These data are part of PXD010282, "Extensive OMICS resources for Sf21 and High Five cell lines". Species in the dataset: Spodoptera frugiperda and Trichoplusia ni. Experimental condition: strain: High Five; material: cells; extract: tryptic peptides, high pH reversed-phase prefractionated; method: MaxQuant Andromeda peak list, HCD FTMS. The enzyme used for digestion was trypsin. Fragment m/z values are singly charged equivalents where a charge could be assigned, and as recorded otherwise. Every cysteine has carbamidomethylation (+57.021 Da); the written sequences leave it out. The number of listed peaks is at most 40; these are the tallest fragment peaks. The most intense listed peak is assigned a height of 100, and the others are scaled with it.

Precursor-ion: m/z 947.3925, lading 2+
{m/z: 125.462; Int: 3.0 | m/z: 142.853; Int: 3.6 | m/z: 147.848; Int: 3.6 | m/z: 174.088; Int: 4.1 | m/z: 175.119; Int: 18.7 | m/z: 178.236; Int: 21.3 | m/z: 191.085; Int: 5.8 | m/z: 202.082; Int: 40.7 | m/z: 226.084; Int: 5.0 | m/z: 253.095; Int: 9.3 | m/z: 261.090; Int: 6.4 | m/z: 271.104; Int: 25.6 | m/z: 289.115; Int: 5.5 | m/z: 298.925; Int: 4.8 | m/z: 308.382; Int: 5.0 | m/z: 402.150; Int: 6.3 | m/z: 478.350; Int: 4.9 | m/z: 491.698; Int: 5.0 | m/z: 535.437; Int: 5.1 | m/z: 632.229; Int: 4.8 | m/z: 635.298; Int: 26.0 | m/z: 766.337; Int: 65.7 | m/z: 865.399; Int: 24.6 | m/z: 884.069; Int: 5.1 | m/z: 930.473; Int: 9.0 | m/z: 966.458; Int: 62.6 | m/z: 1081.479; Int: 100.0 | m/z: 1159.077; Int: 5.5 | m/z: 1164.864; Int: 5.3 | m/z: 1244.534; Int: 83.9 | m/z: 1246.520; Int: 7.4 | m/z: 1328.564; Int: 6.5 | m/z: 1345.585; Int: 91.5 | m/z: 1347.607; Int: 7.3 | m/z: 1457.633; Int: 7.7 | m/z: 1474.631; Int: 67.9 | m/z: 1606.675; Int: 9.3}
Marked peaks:
a2: 174.088
y1: 175.119
b2: 202.082
internal ME: 261.090
b3-H2O: 271.104
b3: 289.115
b4-H2O: 402.150
b6-H2O: 632.229
y5: 635.298
y6: 766.337
y7: 865.399
y8: 966.458
y9: 1081.479
y10: 1244.534
y11-NH3: 1328.564
y11: 1345.585
y12: 1474.631
Likeliest peptide: NSSMETYDTVMNTNMR
Chance of being right: 99%
Error: +0.1 ppm
Share of listed intensity explained: 83%
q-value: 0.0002
Protein: Uncharacterized protein LOC113499470 (LOC113499470, A0A7E5W5L5)
Protein positions: 101-116